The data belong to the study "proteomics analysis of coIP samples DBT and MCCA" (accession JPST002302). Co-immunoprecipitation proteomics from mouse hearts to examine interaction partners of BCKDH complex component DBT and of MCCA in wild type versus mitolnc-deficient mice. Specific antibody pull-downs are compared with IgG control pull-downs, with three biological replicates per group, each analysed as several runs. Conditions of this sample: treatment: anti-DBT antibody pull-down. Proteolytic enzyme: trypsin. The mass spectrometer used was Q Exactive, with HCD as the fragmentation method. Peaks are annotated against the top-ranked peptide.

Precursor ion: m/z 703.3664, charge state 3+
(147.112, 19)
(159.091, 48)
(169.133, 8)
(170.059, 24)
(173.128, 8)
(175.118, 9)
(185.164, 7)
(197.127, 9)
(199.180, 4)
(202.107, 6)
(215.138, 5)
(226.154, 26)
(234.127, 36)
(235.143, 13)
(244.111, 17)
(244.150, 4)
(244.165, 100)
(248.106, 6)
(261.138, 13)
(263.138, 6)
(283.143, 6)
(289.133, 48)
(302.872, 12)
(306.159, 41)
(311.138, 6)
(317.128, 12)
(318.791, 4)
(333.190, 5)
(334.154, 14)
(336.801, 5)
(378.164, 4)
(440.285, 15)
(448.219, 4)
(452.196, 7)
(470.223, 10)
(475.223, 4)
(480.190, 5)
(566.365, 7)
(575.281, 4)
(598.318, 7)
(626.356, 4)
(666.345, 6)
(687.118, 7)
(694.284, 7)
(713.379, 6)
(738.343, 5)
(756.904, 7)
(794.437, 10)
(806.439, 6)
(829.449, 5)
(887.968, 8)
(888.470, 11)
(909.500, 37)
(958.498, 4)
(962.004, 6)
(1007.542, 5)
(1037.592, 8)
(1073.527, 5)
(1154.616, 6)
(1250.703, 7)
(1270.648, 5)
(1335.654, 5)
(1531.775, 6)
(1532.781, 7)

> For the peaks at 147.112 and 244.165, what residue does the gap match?
The spacing of 97.053 matches proline (P), whose residue mass is 97.053.

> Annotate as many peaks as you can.
| m/z | ion |
|---|---|
| 244.165 | y2 |
| 159.091 | imm. W |
| 306.159 | a2 |
| 909.500 | y9 |
| 226.154 | y2-18 |
| 147.112 | y1 |
| 440.285 | y4 |
| 334.154 | b2 |
| 235.143 | YV-28 internal |
| 888.470 | y17(2+) iso1 |
| 470.223 | PVGSE internal |
| 794.437 | y8-18 |
| 197.127 | PV internal |
| 169.133 | PV-28 internal |
| 887.968 | y17(2+) |
| 1037.592 | y10 |
| 756.904 | y15(2+) |
| 1250.703 | y13 |
| 713.379 | y7 |
| 311.138 | FY internal |
| 283.143 | FY-28 internal |
| 263.138 | YV internal |
| 806.439 | y16(2+) |
| 378.164 | YVD internal |

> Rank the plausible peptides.
WFYVDFGGVKPVGSEPVPK
Conf.: 99%
Other candidates: none found

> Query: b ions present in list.
b2.

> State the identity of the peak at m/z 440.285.
mz=440.285; ion=y4; description=the last 4 residues (PVPK), charge 1+

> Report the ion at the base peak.
That's y2 at m/z 244.165, in other words the last 2 residues (PK), charge 1+.